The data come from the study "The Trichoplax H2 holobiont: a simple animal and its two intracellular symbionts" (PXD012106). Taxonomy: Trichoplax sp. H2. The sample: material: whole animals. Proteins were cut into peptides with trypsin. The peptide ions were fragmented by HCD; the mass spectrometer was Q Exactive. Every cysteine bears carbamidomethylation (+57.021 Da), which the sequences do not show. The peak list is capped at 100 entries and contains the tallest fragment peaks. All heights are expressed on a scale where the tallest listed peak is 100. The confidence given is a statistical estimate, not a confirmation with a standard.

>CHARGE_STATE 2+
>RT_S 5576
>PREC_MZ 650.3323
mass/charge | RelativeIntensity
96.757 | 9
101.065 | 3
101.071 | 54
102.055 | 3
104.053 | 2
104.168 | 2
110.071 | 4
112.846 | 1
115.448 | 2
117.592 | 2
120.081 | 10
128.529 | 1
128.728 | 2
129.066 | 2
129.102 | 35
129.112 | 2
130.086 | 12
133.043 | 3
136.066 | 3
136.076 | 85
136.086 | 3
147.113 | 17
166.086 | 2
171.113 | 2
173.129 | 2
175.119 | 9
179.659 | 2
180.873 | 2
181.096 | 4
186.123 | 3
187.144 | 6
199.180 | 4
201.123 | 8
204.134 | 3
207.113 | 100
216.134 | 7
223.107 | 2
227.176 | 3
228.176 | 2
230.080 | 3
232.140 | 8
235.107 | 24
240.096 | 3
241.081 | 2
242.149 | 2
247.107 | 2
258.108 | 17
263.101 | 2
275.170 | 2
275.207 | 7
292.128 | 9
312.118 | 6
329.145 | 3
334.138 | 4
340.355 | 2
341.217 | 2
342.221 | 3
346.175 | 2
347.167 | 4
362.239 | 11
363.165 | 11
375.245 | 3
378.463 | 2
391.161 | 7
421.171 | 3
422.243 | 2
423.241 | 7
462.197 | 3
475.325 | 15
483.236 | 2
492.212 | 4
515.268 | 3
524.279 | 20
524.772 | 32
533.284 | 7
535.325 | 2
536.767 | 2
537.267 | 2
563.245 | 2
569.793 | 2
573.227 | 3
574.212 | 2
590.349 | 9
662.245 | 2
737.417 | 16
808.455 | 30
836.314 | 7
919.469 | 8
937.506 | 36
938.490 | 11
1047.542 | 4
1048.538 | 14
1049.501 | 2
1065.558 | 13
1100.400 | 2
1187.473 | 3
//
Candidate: AYQEAFDLSKK (prob. 0.99)
Molecular formula: C59H90N14O19
Calculated monoisotopic mass: 1298.6507 Da
Precursor error: -0.5 ppm
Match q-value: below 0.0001
From protein: 14-3-3 domain-containing protein (TRIADDRAFT_63361, B3S468)
Neutral mass: 1298.650 Da
Labelled peaks:
101.07 → Q immonium
102.06 → E immonium
120.08 → F immonium
129.10 → y1-H2O
130.09 → y1-NH3
136.08 → Y immonium
147.11 → y1
173.13 → internal LS-CO
201.12 → internal LS
207.11 → a2
216.13 → internal SK
235.11 → b2
240.10 → internal QE-H2O
258.11 → internal QE
263.10 → internal FD
275.21 → y2
292.13 → internal YQ
329.15 → internal QEA
334.14 → internal AFD
362.24 → y3
363.17 → b3
421.17 → internal YQE
475.33 → y4
492.21 → b4
524.28 → y9-H2O 2+
524.77 → y9-NH3 2+
533.28 → y9 2+
563.25 → b5
590.35 → y5
737.42 → y6
808.46 → y7
937.51 → y8
1047.54 → y9-H2O
1048.54 → y9-NH3
1065.56 → y9